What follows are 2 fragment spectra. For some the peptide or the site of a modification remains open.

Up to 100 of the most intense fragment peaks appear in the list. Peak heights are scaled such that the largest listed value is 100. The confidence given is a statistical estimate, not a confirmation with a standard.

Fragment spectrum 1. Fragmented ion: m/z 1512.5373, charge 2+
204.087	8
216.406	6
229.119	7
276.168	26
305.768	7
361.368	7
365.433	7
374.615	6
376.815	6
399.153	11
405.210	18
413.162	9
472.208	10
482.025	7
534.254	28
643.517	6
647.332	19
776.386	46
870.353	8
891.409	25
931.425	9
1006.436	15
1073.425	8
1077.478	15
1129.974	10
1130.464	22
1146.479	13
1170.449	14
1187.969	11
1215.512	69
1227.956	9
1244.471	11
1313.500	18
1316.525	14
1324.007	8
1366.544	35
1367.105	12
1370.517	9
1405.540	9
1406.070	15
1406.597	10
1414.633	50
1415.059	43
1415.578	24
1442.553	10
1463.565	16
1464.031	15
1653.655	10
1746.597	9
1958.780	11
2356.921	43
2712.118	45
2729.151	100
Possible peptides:
#1 VEENPDADS(+79.97)DFDAKS(+79.97)S(+79.97)ADDEIEETR, probability 65%
#2 anything else, probability 35%
Peak identities: 229.119 -> b2+, 276.168 -> y2+, 399.153 -> int. PDAD, 405.210 -> y3+, 472.208 -> b4+, 534.254 -> y4+, 647.332 -> y5+, 776.386 -> y6+, 870.353 -> b8+, 891.409 -> y7+, 1006.436 -> y8+, 1077.478 -> y9+, 1227.956 -> y21-H3PO4++, 1244.471 -> y10+, 1313.500 -> y11-H3PO4+

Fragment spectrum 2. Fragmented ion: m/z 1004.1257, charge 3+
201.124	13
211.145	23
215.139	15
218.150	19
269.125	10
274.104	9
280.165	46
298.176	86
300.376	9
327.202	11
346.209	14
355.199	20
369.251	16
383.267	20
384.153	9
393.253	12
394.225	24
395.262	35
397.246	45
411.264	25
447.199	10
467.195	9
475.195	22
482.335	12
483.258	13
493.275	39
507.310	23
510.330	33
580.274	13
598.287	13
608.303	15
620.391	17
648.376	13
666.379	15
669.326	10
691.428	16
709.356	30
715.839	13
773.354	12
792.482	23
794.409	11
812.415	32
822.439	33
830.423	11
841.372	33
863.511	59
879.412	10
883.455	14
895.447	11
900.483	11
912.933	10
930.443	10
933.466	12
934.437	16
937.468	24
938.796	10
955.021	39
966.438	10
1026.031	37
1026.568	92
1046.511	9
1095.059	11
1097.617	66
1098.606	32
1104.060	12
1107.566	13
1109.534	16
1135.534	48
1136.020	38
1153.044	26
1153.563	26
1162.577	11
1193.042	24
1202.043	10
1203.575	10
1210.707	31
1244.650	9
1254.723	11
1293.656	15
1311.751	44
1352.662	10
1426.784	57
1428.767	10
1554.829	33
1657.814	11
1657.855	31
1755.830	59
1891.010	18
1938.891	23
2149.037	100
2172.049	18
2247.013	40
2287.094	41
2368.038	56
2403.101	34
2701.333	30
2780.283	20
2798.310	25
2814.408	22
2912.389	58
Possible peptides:
#1 IPSIVSS(+79.97)PLNS(+79.97)PLDRS(+79.97)GIDITDFQAK, probability 90%
#2 IPSIVS(+79.97)SPLNS(+79.97)PLDRS(+79.97)GIDITDFQAK, probability 10%
Same sequence; the site is what is uncertain.
Peak identities (best match): 201.124 -> y2-NH3+, 211.145 -> b2+, 218.150 -> y2+, 280.165 -> b3-H2O+, 298.176 -> b3+, 346.209 -> y3+, 383.267 -> a4+, 393.253 -> b4-H2O+, 397.246 -> int. PSIV, 411.264 -> b4+, 467.195 -> int. IVSS(+79.97), 482.335 -> a5+, 493.275 -> y4+, 510.330 -> b5+, 608.303 -> y5+, 666.379 -> b7-H3PO4+, 709.356 -> y6+, 715.839 -> y12++, 773.354 -> y13++, 822.439 -> y7+, 912.933 -> y16-H3PO4++, 937.468 -> y8+, 966.438 -> y25+++, 1107.566 -> y10+, 1153.044 -> b21-H3PO4++, 1193.042 -> b21-H2O++, 1202.043 -> b21++, 1657.855 -> y15-H3PO4+, 1755.830 -> y15+, 1938.891 -> y17-H3PO4+, 2149.037 -> y19-H3PO4+, 2247.013 -> y19+, 2403.101 -> b21+

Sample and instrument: The specimen is from Homo sapiens. Peptides were produced with trypsin as the protease. The instrument in this experiment was Q Exactive HF-X. Fragment peaks have been charge-reduced to 1+ wherever their charge could be determined.